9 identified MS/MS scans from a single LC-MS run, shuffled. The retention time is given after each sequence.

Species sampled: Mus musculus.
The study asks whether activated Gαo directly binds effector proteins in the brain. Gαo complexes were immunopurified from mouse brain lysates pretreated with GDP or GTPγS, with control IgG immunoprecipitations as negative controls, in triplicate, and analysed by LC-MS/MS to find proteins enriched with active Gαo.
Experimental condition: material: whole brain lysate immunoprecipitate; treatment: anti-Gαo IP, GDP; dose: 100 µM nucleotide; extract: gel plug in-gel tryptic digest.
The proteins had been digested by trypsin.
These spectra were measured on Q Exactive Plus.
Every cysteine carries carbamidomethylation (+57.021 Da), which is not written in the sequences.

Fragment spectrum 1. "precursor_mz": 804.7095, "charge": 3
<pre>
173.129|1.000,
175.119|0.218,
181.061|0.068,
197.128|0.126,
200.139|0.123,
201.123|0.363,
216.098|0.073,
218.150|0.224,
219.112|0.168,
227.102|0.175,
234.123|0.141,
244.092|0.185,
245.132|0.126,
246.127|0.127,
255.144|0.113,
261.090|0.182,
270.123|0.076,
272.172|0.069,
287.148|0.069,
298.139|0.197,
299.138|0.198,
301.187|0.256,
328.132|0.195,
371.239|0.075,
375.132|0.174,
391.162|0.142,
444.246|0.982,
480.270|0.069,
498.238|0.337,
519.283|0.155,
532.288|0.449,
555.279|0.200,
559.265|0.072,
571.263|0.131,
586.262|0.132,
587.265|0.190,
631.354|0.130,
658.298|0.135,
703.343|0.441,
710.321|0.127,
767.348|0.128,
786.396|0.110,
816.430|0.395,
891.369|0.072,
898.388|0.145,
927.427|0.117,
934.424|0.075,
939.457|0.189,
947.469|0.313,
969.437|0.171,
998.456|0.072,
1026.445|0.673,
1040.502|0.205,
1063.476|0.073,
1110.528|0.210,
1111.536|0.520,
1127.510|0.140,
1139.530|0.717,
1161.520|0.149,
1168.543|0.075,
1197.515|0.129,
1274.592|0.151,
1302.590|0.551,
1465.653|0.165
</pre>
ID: [Gln->pyro-Glu]-QYVGAAHGMAGIYYMLMQPEAK
Assignment confidence: 0.99
Peak assignments: 444.246 [y4], 1139.530 [b12], 1026.445 [b11], 1302.590 [b13], 1111.536 [a12], 703.343 [y6], 816.430 [y7], 201.123 [y2-NH3], 947.469 [y8], 218.150 [y2], 1110.528 [y9], 555.279 [y5-NH3], 298.139 [internal-PEA], 227.102 [internal-PE], 1465.653 [b14], 1274.592 [a13], 898.388 [b9], 571.263 [internal-IYYM], 767.348 [b8], 710.321 [b7], 245.132 [internal-ML], 200.139 [y2-H2O], 998.456 [a11]
Recorded at 161.0 min

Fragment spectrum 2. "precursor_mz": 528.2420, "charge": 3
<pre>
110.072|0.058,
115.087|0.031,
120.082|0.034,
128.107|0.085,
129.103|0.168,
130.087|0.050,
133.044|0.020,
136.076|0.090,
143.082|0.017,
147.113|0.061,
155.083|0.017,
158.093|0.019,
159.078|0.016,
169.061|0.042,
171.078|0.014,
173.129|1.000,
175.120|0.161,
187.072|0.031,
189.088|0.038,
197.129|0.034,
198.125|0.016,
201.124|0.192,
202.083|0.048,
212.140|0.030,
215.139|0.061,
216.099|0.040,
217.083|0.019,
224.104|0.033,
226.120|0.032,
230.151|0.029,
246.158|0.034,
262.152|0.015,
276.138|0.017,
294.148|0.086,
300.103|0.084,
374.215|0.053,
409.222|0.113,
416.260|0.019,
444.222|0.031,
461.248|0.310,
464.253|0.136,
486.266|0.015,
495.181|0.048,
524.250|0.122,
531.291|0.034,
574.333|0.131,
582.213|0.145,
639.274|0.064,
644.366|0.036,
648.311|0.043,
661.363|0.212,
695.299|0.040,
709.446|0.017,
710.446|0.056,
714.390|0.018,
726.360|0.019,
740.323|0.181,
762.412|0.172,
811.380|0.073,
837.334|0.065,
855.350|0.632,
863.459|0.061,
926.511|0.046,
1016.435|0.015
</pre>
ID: EGMSNNSTTSISQAR
Assignment confidence: 0.99
Peak assignments: 461.248 [y4], 661.363 [y6], 762.412 [y7], 175.120 [y1], 574.333 [y5], 300.103 [b3-H2O], 863.459 [y8], 374.215 [y3], 169.061 [b2-H2O], 246.158 [y2], 444.222 [y4-NH3], 187.072 [b2], 158.093 [y1-NH3], 159.078 [a2]
Recorded at 42.8 min

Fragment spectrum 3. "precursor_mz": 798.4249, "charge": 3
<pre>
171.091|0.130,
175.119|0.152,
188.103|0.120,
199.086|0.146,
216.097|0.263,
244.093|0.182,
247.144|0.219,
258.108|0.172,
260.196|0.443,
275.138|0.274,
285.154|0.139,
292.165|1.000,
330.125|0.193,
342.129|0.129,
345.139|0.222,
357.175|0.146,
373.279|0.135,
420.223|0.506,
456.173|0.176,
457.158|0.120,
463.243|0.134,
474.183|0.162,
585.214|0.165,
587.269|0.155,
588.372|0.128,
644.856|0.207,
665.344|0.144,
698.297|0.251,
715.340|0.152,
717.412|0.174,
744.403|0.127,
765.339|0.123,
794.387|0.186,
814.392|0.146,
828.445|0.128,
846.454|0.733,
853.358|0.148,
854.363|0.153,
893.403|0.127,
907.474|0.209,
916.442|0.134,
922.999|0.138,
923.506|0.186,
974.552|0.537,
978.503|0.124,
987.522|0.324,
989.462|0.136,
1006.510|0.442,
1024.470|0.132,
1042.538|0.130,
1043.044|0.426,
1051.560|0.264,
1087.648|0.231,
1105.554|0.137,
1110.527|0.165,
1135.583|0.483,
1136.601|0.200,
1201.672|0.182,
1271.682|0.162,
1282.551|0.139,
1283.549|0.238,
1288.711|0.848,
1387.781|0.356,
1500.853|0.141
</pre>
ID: YKQETDQLVSNLKEENTLLK
Assignment confidence: 0.99
Peak assignments: 292.165 [b2], 1288.711 [y11], 846.454 [y7], 974.552 [y8], 420.223 [b3], 260.196 [y2], 1043.044 [y18-NH3²⁺], 1387.781 [y12], 987.522 [y17²⁺], 275.138 [b4²⁺], 1051.560 [y18²⁺], 216.097 [internal-NT], 1087.648 [y9], 345.139 [internal-TDQ], 644.856 [y11²⁺], 923.506 [y16²⁺ iso1], 244.093 [internal-DQ], 1201.672 [y10], 717.412 [y6], 258.108 [internal-QE], 474.183 [internal-QETD], 1271.682 [y11-NH3], 357.175 [internal-DQL], 1500.853 [y13], 922.999 [y16²⁺], 1105.554 [b9], 989.462 [b8-NH3], 373.279 [y3], 1042.538 [y18-H2O²⁺], 588.372 [y5], 828.445 [y7-H2O], 893.403 [b7], 978.503 [y17-H2O²⁺], 765.339 [b6], 188.103 [internal-NT-CO]
Recorded at 103.5 min

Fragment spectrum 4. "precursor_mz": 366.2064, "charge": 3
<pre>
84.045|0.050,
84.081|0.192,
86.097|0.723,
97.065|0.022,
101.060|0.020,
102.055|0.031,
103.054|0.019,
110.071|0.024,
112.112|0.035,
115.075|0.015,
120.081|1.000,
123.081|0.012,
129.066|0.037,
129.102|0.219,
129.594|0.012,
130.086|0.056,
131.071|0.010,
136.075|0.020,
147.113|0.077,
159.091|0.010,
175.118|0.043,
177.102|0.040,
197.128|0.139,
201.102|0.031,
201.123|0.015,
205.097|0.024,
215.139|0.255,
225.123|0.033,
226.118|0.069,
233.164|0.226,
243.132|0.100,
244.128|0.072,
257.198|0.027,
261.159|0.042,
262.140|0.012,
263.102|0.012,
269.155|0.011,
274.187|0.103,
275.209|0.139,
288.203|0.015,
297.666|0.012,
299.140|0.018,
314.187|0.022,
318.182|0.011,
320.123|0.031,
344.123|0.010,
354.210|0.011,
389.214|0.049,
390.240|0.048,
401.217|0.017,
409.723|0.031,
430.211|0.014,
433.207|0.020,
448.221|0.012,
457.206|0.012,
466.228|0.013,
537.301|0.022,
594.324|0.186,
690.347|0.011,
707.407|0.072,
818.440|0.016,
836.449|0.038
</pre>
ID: FIEIGFDKK
Assignment confidence: 0.99
Peak assignments: 120.081 [imm F], 86.097 [imm L/I], 215.139 [internal-IE-CO], 233.164 [a2], 129.102 [y1-H2O], 84.081 [imm K-NH3], 594.324 [y5], 275.209 [y2], 243.132 [internal-IE], 147.113 [y1], 244.128 [internal-DK], 707.407 [y6], 130.086 [y1-NH3], 84.045 [imm E-H2O], 261.159 [b2], 177.102 [internal-GF-CO], 836.449 [y7], 225.123 [internal-IE-H2O], 102.055 [imm E], 409.723 [y7-H2O²⁺], 320.123 [internal-GFD], 257.198 [y2-H2O], 205.097 [internal-GF], 537.301 [y4], 433.207 [internal-IGFD], 818.440 [y7-H2O], 129.594 [y2-NH3²⁺], 263.102 [internal-FD], 297.666 [y5²⁺], 448.221 [internal-GFDK], 354.210 [y6²⁺], 269.155 [y4²⁺], 318.182 [internal-IGF]
Recorded at 89.6 min

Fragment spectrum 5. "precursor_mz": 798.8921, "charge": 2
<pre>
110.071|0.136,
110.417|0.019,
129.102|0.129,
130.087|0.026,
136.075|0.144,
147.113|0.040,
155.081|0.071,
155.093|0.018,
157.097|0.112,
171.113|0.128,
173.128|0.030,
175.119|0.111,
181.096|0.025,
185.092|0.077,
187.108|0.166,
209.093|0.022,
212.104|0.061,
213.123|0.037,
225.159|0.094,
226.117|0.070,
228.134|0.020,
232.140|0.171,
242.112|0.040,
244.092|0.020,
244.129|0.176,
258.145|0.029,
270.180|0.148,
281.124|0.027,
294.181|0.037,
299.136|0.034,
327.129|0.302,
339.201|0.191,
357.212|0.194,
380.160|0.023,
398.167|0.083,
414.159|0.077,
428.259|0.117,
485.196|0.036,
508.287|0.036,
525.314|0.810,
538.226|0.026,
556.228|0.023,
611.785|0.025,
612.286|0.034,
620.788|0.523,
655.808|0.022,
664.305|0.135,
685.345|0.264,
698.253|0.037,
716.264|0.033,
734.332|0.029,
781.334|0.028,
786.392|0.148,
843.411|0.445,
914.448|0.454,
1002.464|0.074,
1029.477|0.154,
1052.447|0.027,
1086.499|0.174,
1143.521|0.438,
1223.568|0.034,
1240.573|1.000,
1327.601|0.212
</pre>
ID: LGVSPGGDAGTCPPVGR
Assignment confidence: 0.99
Peak assignments: 1240.573 [y13], 525.314 [y5], 620.788 [y13²⁺], 914.448 [y9], 843.411 [y8], 1143.521 [y12], 327.129 [internal-PGGD], 685.345 [y6], 1327.601 [y14], 357.212 [b4], 339.201 [b4-H2O], 244.129 [internal-GVS], 1086.499 [y11], 232.140 [y2], 187.108 [internal-VS], 1029.477 [y10], 270.180 [b3], 786.392 [y7], 664.305 [y14²⁺], 129.102 [internal-GV-CO], 171.113 [b2], 428.259 [y4], 157.097 [internal-GV], 175.119 [y1], 398.167 [internal-PGGDA], 185.092 [internal-SP], 155.081 [internal-PG], 226.117 [internal-GVS-H2O], 212.104 [internal-PGG], 242.112 [internal-SPG], 294.181 [internal-PPV], 508.287 [y5-NH3], 299.136 [internal-SPGG], 612.286 [y13-H2O²⁺ iso1], 611.785 [y13-H2O²⁺], 244.092 [internal-GDA]
Recorded at 64.7 min

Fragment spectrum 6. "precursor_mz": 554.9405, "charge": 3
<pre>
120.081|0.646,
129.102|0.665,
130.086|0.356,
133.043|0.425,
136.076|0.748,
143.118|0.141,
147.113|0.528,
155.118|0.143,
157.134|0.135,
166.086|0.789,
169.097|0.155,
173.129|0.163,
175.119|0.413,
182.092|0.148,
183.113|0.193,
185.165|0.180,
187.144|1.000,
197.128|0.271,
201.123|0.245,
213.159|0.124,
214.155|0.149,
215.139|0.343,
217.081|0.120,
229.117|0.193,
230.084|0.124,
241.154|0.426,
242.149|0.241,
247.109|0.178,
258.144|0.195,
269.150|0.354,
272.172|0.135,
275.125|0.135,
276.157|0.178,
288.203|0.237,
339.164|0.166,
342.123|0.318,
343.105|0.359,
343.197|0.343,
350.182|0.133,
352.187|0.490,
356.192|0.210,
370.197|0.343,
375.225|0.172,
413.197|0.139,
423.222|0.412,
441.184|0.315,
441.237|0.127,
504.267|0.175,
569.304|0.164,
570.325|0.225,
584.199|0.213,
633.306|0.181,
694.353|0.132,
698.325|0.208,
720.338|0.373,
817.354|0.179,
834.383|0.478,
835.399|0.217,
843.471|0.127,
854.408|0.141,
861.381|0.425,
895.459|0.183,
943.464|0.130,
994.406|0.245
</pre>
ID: TIQLNVCNSEEVEK
Assignment confidence: 0.99
Peak assignments: 187.144 [a2], 129.102 [y1-H2O], 147.113 [y1], 834.383 [y7], 133.043 [imm C(cam)], 720.338 [y6], 130.086 [y1-NH3], 343.197 [b3], 215.139 [b2], 197.128 [b2-H2O], 994.406 [y8], 570.325 [b5], 356.192 [internal-QLN], 258.144 [y2-H2O], 633.306 [y5], 817.354 [y7-NH3], 276.157 [y2], 504.267 [y4], 375.225 [y3], 943.464 [b8]
Recorded at 78.3 min

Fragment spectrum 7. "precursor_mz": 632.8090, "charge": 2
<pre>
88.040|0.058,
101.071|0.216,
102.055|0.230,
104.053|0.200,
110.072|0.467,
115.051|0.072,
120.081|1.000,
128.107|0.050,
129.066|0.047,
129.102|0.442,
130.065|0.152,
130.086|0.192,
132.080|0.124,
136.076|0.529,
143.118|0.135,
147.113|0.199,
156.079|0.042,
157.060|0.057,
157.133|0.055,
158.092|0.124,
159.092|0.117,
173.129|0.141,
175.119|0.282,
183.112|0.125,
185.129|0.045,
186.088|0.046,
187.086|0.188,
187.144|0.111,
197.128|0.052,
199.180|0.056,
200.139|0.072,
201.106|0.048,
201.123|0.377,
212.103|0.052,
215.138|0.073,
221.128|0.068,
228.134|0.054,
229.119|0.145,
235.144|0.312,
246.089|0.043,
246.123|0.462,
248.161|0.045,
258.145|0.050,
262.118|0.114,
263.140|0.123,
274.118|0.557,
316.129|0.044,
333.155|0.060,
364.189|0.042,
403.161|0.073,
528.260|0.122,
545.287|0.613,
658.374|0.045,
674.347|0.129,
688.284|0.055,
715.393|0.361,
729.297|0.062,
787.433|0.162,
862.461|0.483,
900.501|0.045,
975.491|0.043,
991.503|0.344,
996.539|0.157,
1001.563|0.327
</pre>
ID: SWEFGIPLCR
Assignment confidence: 0.99
Peak assignments: 120.081 [imm F], 545.287 [y4], 274.118 [b2], 862.461 [y7], 246.123 [a2], 715.393 [y6], 991.503 [y8], 175.119 [y1], 102.055 [imm E], 158.092 [y1-NH3], 528.260 [y4-NH3], 159.092 [imm W], 403.161 [b3], 658.374 [y5], 316.129 [internal-WE]
Recorded at 139.4 min

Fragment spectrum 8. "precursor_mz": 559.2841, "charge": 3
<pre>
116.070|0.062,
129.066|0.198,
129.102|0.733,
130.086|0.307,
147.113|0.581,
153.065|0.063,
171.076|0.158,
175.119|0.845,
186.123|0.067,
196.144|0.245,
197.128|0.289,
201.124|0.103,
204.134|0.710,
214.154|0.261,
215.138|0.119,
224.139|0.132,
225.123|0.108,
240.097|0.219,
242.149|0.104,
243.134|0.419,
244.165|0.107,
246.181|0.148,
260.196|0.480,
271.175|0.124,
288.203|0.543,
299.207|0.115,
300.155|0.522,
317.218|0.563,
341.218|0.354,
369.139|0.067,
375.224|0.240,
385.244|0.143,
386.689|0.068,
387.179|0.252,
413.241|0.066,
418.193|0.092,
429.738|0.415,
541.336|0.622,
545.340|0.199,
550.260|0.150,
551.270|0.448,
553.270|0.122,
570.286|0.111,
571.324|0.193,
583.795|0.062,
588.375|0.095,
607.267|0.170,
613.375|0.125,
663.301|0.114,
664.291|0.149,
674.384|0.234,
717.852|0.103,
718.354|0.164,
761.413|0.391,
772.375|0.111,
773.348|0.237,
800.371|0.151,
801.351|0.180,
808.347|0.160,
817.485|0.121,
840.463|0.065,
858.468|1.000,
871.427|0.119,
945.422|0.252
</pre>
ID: QLMHNGHPSEKEIR
Assignment confidence: 0.99
Peak assignments: 858.468 [y7], 175.119 [y1], 288.203 [y2], 429.738 [y7²⁺], 761.413 [y6], 214.154 [a2], 674.384 [y5], 545.340 [y4], 801.351 [b7-NH3], 607.267 [b5-NH3], 718.354 [y12²⁺ iso1], 664.291 [b6-NH3], 224.139 [b2-H2O], 271.175 [y2-NH3], 663.301 [b6-H2O], 225.123 [b2-NH3], 242.149 [b2], 717.852 [y12²⁺], 840.463 [y7-H2O], 583.795 [y10²⁺]
Recorded at 31.5 min

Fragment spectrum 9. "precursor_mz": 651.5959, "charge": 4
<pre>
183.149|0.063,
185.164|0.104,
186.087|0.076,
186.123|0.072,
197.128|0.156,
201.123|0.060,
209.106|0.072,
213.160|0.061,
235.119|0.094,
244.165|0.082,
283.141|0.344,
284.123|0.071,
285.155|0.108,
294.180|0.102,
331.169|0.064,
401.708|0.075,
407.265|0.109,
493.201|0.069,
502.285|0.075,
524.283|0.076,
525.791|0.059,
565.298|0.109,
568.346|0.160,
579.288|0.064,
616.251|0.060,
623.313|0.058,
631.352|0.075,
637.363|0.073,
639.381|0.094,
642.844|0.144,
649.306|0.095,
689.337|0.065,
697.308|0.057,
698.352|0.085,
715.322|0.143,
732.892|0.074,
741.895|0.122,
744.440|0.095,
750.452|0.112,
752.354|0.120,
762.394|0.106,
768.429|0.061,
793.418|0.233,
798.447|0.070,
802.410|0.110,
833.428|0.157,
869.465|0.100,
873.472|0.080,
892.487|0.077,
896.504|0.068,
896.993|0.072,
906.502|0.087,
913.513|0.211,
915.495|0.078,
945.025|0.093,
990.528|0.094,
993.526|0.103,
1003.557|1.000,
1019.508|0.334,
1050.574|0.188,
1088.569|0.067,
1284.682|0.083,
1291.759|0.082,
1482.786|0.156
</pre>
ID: ATEAENVPPVIPTPHHYLLSVYR
Assignment confidence: 0.99
Peak assignments: 913.513 [y7], 1050.574 [y8], 1482.786 [y12], 642.844 [y10²⁺], 715.322 [b7], 741.895 [y12²⁺], 750.452 [y6], 407.265 [internal-PPVI], 294.180 [internal-VPP], 945.025 [y16²⁺], 1284.682 [y10], 524.283 [y4], 732.892 [y12-H2O²⁺], 637.363 [y5], 284.123 [b3-H2O], 798.447 [y13²⁺], 896.504 [y15²⁺], 616.251 [b6], 525.791 [y8²⁺], 697.308 [b7-H2O]
Recorded at 118.5 min